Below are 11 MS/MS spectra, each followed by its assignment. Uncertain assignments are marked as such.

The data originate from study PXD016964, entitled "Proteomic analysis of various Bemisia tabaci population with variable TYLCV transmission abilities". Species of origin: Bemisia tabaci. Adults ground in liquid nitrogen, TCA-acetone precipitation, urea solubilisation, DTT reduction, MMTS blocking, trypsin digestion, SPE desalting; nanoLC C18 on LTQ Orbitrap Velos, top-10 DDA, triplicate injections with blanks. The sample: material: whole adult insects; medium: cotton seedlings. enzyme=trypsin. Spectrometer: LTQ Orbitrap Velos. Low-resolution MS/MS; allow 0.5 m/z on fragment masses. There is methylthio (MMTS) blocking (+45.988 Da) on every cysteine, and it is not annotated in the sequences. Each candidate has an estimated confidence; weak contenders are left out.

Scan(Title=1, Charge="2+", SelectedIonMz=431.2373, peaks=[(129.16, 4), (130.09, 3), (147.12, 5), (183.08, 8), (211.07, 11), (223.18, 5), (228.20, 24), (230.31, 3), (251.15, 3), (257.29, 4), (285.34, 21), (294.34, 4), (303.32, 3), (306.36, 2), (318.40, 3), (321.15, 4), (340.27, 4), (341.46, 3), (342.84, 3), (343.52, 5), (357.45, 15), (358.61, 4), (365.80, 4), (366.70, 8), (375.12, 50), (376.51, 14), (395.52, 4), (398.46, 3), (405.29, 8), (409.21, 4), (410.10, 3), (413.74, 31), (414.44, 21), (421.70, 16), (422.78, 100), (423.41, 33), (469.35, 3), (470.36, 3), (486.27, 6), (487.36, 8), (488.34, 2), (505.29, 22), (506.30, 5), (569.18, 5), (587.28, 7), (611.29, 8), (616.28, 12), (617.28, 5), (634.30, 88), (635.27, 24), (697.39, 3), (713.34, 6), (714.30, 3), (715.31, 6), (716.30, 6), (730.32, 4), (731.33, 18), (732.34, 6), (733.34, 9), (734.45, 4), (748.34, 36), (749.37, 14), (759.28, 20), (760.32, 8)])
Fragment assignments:
147.12,y1 +K
505.29,y4 +DDK
634.30,y5 +E
733.34,y6 +V
228.20,b2 +KV
587.28,b5 +EDD
129.16,y1-H2O
257.29,y2-H2O
487.36,y4-H2O
616.28,y5-H2O
211.07,b2-NH3
340.27,b3-NH3
697.39,b6-H2O
506.30,y4 isotope
635.27,y5 isotope
734.45,y6 isotope
Candidate: KVEDDKK
Confidence: 70%

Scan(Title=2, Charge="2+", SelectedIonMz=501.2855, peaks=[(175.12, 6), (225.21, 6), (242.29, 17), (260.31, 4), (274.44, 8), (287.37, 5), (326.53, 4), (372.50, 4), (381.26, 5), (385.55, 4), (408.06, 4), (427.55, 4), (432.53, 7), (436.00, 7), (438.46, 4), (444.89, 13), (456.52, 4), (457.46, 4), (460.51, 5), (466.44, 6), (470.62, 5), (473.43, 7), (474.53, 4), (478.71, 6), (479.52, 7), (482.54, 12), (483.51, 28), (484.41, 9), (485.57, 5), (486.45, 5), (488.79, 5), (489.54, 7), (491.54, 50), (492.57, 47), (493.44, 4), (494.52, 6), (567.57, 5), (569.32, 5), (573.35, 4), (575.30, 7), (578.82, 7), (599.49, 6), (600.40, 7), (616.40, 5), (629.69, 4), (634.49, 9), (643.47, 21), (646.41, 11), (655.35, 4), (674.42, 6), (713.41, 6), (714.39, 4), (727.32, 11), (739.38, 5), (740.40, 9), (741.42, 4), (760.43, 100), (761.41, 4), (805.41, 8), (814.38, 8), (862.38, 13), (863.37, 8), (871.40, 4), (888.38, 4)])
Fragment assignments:
575.30,y5
646.41,y6 +A
760.43,y7 +N
444.89,y8^2+ +Q
242.29,b2 +IQ
655.35,b6
225.21,b2-NH3
740.40,a7
761.41,y7 isotope
Candidate: IQNADLISK
Confidence: 85%

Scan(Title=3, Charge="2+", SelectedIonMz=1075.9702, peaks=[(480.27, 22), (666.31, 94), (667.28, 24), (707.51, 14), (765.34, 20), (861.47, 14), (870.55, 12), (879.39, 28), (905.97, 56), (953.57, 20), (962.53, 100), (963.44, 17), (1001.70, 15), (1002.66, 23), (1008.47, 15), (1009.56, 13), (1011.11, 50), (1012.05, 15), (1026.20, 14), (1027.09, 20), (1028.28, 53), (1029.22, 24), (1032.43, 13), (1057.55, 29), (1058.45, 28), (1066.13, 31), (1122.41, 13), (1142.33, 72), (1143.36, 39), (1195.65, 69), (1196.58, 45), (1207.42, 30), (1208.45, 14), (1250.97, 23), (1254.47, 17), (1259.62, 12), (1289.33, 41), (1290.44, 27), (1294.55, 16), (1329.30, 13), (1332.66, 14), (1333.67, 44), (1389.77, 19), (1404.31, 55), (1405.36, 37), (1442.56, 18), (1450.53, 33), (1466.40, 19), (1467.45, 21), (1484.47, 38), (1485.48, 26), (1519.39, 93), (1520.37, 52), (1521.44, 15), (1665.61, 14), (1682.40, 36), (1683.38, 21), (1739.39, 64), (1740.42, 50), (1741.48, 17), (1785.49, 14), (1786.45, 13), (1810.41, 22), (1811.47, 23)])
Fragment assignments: no assignments
Candidate: no peptide assigned

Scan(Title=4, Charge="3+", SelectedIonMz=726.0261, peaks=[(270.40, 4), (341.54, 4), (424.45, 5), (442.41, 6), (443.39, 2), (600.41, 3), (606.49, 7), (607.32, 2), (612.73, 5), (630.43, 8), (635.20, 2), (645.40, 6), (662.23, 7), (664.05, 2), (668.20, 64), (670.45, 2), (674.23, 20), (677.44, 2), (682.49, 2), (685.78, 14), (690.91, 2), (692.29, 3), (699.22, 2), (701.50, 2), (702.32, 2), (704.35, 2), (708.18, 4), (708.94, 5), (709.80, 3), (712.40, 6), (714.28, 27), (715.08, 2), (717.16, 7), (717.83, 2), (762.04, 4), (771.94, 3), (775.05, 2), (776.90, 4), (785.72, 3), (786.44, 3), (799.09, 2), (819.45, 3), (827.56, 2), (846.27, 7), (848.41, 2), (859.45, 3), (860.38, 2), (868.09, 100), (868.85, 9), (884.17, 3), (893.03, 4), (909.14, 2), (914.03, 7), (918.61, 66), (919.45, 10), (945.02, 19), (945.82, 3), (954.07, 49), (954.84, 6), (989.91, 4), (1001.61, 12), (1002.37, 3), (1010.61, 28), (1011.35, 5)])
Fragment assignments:
848.41,y7
762.04,y13^2+
819.45,y14^2+ +D
868.09,y15^2+ +P
918.61,y16^2+ +T
954.07,y17^2+ +A
1010.61,y18^2+ +L
674.23,y18^3+
442.41,b5
600.41,b12^2+
893.03,b17^2+
945.02,y17-H2O^2+
630.43,y17-H2O^3+
1001.61,y18-H2O^2+
668.20,y18-H2O^3+
443.39,b5 isotope
Candidate: GVLATPDYSHTGELETLNMK
Confidence: 98%

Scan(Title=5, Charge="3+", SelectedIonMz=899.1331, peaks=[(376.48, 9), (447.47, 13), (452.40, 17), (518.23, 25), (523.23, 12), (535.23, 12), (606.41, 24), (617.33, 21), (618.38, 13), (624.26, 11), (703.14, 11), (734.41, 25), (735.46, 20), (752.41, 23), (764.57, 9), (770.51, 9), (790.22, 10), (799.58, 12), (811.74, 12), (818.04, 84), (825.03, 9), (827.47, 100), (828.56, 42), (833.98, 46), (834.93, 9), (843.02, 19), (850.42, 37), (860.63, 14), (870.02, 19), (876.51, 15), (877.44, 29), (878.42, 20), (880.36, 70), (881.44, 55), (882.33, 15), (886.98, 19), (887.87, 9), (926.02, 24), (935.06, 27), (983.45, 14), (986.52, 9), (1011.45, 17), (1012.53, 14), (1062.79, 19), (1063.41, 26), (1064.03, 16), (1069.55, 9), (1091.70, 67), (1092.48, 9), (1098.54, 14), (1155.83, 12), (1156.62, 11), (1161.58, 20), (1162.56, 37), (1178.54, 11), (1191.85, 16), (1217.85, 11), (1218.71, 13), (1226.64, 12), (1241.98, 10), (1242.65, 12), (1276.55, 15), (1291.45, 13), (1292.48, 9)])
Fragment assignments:
764.57,y6
877.44,y7 +L
1276.55,y11
703.14,y12^2+ +K
1069.55,y18^2+
1162.56,y20^2+ +GE
818.04,y21^3+ +K
1178.54,b10
860.63,b15^2+
850.42,y22^3+ or b22^3+
1161.58,y10 or b20^2+
878.42,y7 isotope
Candidate: FPKGELYEDVLKDGQVLCQLINK
Confidence: 98%

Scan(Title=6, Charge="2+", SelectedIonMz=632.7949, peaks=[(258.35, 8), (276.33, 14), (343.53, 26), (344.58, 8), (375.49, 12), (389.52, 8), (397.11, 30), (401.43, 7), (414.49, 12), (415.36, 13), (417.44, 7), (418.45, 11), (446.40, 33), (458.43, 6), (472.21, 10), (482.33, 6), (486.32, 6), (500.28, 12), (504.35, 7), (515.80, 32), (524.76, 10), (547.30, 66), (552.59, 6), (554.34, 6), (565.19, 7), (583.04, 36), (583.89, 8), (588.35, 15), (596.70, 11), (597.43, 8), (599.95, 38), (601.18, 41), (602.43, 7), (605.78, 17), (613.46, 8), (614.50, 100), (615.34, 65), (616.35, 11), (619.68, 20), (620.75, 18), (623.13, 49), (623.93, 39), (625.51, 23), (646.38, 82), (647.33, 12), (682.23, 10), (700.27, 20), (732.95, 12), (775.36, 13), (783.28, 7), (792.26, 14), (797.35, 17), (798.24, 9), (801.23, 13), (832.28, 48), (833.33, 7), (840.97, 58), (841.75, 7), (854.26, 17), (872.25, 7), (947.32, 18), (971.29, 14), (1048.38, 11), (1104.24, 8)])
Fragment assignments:
276.33,y2 +EK
446.40,y4 +AV
547.30,y5 +T
646.38,y6 +V
775.36,y7 +E
832.28,y8 +G
947.32,y9 +D
1048.38,y10 +T
524.76,y10^2+
472.21,b5-H2O
601.18,b6-H2O
700.27,b7-H2O
801.23,b8-H2O
872.25,b9-H2O
971.29,b10-H2O
647.33,y6 isotope
833.33,y8 isotope
Candidate: ESTDGEVTAVEK
Confidence: 90%

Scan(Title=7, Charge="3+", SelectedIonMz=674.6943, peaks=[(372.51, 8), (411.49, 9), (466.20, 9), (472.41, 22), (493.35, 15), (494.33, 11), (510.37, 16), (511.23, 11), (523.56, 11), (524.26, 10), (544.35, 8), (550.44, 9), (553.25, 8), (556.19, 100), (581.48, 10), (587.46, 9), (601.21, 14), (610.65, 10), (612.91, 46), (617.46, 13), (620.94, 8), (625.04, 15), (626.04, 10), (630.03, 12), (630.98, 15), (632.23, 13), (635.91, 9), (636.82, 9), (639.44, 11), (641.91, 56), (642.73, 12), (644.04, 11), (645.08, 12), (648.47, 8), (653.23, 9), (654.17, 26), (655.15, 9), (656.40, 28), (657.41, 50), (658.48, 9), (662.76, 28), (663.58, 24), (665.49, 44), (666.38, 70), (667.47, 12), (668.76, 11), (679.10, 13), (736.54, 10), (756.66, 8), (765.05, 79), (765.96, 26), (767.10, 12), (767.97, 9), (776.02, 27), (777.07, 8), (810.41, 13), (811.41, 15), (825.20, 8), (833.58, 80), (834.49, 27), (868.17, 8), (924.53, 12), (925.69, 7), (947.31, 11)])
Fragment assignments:
472.41,y4
587.46,y5 +D
679.10,y11^2+
736.54,y12^2+ +D
765.05,y13^2+ +G
833.58,y14^2+ +H
556.19,y14^3+
612.91,y16^3+ +GI
641.91,y17^3+ +S
666.38,b7
776.02,b14^2+
868.17,b16^2+ +IA
924.53,b17^2+ +L
648.47,b7-H2O
667.47,b7 isotope
Candidate: VSGIHGDKNQQDRDIALR
Confidence: 75%

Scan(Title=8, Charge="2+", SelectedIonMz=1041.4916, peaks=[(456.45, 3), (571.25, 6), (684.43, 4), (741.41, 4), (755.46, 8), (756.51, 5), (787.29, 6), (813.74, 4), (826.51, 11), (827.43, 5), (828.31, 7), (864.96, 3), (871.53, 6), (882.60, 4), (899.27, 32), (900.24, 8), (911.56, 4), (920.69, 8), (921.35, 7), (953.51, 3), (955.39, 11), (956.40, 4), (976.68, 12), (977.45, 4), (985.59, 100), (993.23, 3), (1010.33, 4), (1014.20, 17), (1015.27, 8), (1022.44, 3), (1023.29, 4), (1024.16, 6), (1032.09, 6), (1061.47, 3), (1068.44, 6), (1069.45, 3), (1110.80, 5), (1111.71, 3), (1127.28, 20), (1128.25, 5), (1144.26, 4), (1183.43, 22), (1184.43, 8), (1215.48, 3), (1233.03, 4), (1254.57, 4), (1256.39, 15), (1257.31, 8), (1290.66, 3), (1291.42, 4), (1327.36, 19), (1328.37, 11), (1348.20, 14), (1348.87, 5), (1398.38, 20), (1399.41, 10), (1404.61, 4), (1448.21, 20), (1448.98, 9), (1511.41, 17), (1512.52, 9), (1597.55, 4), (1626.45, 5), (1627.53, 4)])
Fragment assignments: no assignments
Candidate: none found

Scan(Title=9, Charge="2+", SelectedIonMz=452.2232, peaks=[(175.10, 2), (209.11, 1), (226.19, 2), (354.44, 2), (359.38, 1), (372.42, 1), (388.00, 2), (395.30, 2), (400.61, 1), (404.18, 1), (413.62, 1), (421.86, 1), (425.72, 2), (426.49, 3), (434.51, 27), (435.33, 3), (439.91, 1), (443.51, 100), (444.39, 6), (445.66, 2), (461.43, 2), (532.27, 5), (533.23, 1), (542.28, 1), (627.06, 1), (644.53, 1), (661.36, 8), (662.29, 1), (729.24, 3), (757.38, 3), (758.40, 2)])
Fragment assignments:
661.36,y6
757.38,b7
226.19,b2-NH3
443.51,precursor-H2O^2+
662.29,y6 isotope
758.40,b7 isotope
Candidate: LEAEENAK
Confidence: 40%

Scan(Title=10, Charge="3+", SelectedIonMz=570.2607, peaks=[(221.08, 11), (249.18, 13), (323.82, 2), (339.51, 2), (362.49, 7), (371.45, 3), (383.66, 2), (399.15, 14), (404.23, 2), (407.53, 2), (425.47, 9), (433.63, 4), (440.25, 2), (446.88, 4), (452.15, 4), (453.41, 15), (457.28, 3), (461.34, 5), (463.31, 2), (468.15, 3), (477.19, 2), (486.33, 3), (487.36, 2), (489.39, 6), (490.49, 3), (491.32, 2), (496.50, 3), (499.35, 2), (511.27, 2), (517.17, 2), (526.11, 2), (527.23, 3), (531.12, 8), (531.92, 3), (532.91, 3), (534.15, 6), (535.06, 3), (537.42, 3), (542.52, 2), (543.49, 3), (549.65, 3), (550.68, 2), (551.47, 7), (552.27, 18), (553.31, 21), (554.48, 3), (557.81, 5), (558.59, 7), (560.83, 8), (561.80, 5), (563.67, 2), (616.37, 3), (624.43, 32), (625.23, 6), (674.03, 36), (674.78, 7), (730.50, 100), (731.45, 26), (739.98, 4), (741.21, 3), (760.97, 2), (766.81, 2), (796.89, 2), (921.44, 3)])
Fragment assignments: no assignments
Candidate: none found

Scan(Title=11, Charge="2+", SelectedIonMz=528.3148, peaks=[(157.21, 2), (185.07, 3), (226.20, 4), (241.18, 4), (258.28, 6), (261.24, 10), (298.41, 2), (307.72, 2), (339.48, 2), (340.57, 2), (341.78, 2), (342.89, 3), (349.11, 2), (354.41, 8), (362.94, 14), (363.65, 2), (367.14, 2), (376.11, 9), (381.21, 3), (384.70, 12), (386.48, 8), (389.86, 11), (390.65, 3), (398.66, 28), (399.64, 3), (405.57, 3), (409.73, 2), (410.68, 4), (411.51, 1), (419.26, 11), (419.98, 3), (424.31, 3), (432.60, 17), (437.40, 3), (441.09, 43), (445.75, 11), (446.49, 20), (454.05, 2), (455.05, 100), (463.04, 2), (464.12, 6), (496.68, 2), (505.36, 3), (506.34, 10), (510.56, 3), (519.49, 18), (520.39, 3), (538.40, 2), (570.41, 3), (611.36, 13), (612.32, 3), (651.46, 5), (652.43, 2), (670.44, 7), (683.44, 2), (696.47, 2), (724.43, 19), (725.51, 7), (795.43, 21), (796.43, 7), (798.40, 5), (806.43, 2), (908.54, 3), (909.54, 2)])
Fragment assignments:
261.24,y2 +LE
670.44,y6
798.40,y7 +K
258.28,b2 +TR
386.48,b3 +K
611.36,b5 +PQ
724.43,b6 +L
362.94,b6^2+
795.43,b7 +A
398.66,b7^2+
908.54,b8 +L
455.05,b8^2+
241.18,b2-NH3
519.49,precursor-H2O^2+
612.32,b5 isotope
725.51,b6 isotope
796.43,b7 isotope
909.54,b8 isotope
Candidate: TRKPQLALE
Confidence: 80%